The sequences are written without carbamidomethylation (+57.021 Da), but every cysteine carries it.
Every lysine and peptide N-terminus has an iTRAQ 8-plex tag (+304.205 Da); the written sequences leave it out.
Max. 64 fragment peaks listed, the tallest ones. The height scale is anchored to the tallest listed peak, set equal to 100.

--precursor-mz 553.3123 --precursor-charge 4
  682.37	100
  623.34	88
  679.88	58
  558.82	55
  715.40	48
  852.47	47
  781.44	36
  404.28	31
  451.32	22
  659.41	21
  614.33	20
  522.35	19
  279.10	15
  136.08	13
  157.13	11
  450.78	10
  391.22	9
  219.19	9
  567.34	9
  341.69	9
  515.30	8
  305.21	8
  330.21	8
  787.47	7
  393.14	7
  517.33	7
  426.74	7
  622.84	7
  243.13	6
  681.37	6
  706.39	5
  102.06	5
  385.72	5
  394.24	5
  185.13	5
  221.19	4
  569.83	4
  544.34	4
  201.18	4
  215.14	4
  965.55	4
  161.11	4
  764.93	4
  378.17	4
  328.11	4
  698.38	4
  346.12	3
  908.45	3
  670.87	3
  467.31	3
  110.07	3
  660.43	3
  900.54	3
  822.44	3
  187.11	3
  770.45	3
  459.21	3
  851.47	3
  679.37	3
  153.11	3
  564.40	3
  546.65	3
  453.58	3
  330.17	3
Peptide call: VYDVAIESELQHAK
Confidence: 99%
Next best: none
Chemical formula: C85[13C]14H160N24[15N]2O30; Calculated mass: 2209.2204 Da; Mass error: -0.1 ppm; Share of listed intensity explained: 86%; Cleavages seen: 13 of 13; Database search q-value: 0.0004; Order not shown by the fragments: none
Interpreted peaks: {"102.06": "immonium E", "110.07": "immonium H", "136.08": "immonium Y", "157.13": "AI-CO internal", "185.13": "AI internal", "215.14": "IE-CO internal", "243.13": "IE internal", "279.10": "YD internal", "305.21": "whole tag", "328.11": "ESE-H2O internal", "330.17": "IES internal", "330.21": "y3 2+", "346.12": "ESE internal", "378.17": "YDV internal", "385.72": "y4-NH3 2+", "394.24": "y4 2+", "404.28": "b1", "450.78": "y5 2+", "451.32": "y1", "453.58": "y9 3+", "459.21": "IESE internal", "515.30": "y6 2+", "522.35": "y2", "558.82": "y7 2+", "567.34": "b2", "614.33": "y8-H2O 2+", "623.34": "y8 2+", "659.41": "y3", "670.87": "y9-H2O 2+", "679.88": "y9 2+", "682.37": "b3", "706.39": "y10-H2O 2+", "715.40": "y10 2+", "764.93": "y11 2+", "770.45": "y4-NH3", "781.44": "b4", "787.47": "y4", "822.44": "y12 2+", "852.47": "b5", "965.55": "b6"}

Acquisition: The sample is from Phaeodactylum tricornutum. Trypsin digestion, iTRAQ 8-plex labelling, fractionation, IMAC phosphopeptide enrichment for phospho runs, LC-MS/MS on LTQ Orbitrap Velos or Velos Pro. The sample was digested using trypsin. Instrument of acquisition: LTQ Orbitrap Velos.